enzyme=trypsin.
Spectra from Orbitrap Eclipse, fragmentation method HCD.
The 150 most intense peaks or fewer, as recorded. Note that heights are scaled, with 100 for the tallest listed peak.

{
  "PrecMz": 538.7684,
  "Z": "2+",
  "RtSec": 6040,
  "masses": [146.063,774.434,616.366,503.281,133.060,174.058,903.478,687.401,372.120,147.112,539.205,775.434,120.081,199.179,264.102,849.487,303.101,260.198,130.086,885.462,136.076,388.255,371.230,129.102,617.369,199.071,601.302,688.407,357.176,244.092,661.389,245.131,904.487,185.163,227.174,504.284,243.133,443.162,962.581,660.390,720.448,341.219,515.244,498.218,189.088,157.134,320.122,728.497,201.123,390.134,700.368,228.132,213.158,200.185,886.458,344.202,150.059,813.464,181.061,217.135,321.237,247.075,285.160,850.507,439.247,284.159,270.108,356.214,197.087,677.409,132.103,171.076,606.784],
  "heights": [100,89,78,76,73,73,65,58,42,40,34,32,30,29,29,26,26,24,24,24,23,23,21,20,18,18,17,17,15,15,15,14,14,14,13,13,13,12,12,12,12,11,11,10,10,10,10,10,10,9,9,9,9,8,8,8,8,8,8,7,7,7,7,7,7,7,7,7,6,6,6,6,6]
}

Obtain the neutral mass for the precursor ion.
The value is 1075.522 Da, the product of (m/z − 1.00728) and 2.

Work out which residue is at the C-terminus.
It is lysine (K).

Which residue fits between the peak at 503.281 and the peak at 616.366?
The difference is 113.085, which corresponds to leucine or isoleucine (L/I), residue mass 113.084.

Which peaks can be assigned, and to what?
m/z 147.112: y1
m/z 260.198: y2
m/z 388.255: y3
m/z 503.281: y4
m/z 616.366: y5
m/z 687.401: y6
m/z 344.202: y6++
m/z 774.434: y7
m/z 903.478: y8
m/z 174.058: b1
m/z 303.101: b2
m/z 390.134: b3
m/z 129.102: y1-H2O
m/z 130.086: y1-NH3
m/z 371.230: y3-NH3
m/z 885.462: y8-H2O
m/z 372.120: b3-H2O
m/z 443.162: b4-H2O
m/z 146.063: a1
m/z 244.092: int(DQ)
m/z 357.176: int(LDQ)
m/z 504.284: y4 13C
m/z 617.369: y5 13C
m/z 688.407: y6 13C
m/z 775.434: y7 13C
m/z 886.458: y8-H2O 13C
m/z 904.487: y8 13C

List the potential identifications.
[Acetyl]-MESALDQLK (confidence 0.99)

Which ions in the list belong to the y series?
y1, y2, y3, y4, y5, y6, y7 and y8.